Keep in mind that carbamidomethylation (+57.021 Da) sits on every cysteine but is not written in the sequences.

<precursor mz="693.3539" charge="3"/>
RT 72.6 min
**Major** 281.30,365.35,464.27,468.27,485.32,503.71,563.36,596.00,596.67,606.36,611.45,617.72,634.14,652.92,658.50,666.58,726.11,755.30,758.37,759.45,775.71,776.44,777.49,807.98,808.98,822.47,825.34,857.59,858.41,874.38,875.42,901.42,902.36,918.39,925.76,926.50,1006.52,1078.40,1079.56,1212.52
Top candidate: NLHVVFTM[Oxidation]NPSSEGLK[Label:13C(6)15N(2)]DR[Label:13C(6)15N(4)]
Confidence in the match: 90%
Other possibilities: n/a
Molecular formula: C76[13C]12H142N20[15N]6O29S
Matched intensity: 44%
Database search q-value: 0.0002
Protein's organism: Homo sapiens
Residues whose order the peaks leave open: N1-L2, F6-T7, M8-N9, P10-S11, S12-E13, G14-R18
Peak annotations: y5 at 606.36, y7 at 822.47, y9 at 1006.52, y9 2+ at 503.71, y11 2+ at 634.14, y13 2+ at 758.37, y14 2+ at 807.98, y15 2+ at 857.59, y16 3+ at 617.72, b3 at 365.35, b4 at 464.27, b5 at 563.36

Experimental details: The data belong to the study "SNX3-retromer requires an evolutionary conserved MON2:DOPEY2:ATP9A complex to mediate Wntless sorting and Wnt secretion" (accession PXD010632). Sample from Homo sapiens. Conditions of this sample: strain: RPE-1; material: cell lysate; extract: GFP nanotrap immunoprecipitation; silac channels: GFP (light), GFP-SNX3 (medium), GFP-SNX12 (heavy). Protein cleavage by trypsin. Fragment spectra were generated by CID and measured on LTQ Orbitrap Velos. Fragment m/z values are accurate only to about 0.5.